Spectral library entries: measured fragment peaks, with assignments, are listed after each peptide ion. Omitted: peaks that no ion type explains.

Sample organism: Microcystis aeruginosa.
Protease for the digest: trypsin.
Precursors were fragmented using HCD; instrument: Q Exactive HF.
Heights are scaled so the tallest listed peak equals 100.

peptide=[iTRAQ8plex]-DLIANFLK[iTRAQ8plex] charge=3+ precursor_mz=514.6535
420.236 69 b1
451.315 100 y1
505.330 10 a2
533.321 74 b2
564.399 28 y2
646.405 36 b3
717.441 16 b4
831.484 19 b5
ID confidence: 99%